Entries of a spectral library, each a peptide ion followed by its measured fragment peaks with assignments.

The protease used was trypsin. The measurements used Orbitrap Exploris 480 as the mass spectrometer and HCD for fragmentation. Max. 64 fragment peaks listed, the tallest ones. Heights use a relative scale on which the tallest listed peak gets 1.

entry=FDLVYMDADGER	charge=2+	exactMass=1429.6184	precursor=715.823
|Peak m/z|intensity|ion|
|:---|:---|:---|
|101.072|0.116||
|102.056|0.054|Imm-E|
|110.072|0.080||
|120.081|0.422|Imm-F|
|129.103|0.587||
|129.115|0.037|Imm-R|
|136.077|0.135|Imm-Y|
|155.082|0.045||
|159.093|0.053||
|173.129|0.038||
|175.121|0.125|y1|
|185.166|0.059||
|186.088|0.040||
|187.145|0.037||
|201.125|0.062||
|205.099|0.109||
|215.140|0.041||
|229.121|0.088||
|243.110|0.059||
|252.112|0.046||
|254.153|0.038||
|262.121|0.065||
|263.104|0.149|b2|
|279.145|0.169||
|300.157|0.149||
|361.185|0.097|y3|
|371.195|0.052||
|373.193|0.040||
|376.187|0.154|b3|
|387.274|0.055||
|390.180|0.157||
|400.257|0.102||
|415.178|0.086||
|430.212|0.044||
|444.226|0.037||
|475.256|0.038|b4|
|513.247|0.044||
|513.330|0.049||
|530.280|0.045||
|531.263|0.053||
|547.252|0.090|y5|
|548.262|0.055||
|558.268|0.048||
|662.279|0.097|y6|
|671.428|0.411||
|742.461|0.646||
|793.323|0.123|y7|
|794.310|0.060||
|855.547|1.000||
|861.414|0.187||
|863.460|0.040||
|948.451|0.166||
|951.502|0.100||
|954.619|0.254||
|956.383|0.406|y8|
|956.609|0.039||
|958.420|0.038||
|1011.566|0.064||
|1025.630|0.062||
|1041.652|0.414||
|1055.463|0.084|y9|
|1061.534|0.105||
|1064.569|0.045||
|1132.566|0.085||
Reliability: confident